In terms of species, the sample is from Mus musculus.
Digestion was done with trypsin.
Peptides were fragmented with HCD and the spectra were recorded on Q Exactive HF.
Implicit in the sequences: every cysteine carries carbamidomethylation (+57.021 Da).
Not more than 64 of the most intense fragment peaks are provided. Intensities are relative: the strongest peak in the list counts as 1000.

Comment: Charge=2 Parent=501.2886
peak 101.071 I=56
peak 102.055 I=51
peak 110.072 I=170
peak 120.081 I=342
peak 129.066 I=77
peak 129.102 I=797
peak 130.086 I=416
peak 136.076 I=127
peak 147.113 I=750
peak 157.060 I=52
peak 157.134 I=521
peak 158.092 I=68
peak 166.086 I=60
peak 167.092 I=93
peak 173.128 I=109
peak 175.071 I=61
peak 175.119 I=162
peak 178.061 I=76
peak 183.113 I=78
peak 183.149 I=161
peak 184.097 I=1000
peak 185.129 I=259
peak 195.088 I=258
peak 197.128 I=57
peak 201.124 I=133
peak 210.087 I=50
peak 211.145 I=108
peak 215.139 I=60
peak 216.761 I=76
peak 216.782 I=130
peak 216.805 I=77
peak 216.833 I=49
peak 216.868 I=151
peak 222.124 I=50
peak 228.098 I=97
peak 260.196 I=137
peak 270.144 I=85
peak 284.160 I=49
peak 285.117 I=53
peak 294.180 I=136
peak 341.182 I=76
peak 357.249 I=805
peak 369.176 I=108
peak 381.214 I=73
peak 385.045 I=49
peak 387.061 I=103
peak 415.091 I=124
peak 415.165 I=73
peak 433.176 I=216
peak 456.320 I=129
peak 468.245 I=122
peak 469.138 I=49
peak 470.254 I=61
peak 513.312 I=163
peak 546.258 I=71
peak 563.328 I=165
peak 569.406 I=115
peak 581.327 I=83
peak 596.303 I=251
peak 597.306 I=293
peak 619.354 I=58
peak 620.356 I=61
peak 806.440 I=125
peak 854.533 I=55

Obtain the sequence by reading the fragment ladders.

Since the precursor at m/z 501.2886 has charge 2+, its neutral mass is 1000.563 Da.

y series, C-terminal residue first, counted from water plus a proton (19.018):
y1 147.113: +128.095 = K
y2 260.196: +113.083 = L/I
y3 357.249: +97.053 = P
y4 456.320: +99.071 = V
y5 569.406: +113.086 = L/I
y7 854.533: +285.127 = perhaps E + R (order unknown)
From the last y ion to the intact peptide (MH+): 147.04 = M(+15.99)

The b-ion series, read from the N-terminus, with a start of 1.007 (one proton):
b(n) 433.176: +432.169 = a gap (residues unknown)
b(n) 546.258: +113.082 = L/I

Reading, N- to C-terminus: M(+15.99)[285.127 Da]LVPLK (unresolved stretches are given as masses). L is written for L/I.

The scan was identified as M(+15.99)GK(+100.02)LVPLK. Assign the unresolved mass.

The gap of 285.127 is GK(+100.02), calculated 285.132.
Whole peptide: calculated 1000.563 Da, measured 1000.563.

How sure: 90%
Fragment ions: 357.249 y3 | 129.102 y1-H2O | 147.113 y1 | 130.086 y1-NH3 | 433.176 b3 | 260.196 y2 | 456.320 y4 | 569.406 y5 | 369.176 b3-CH4SO | 581.327 b5-CH4SO | 415.165 b3-H2O | 546.258 b4 | 854.533 y7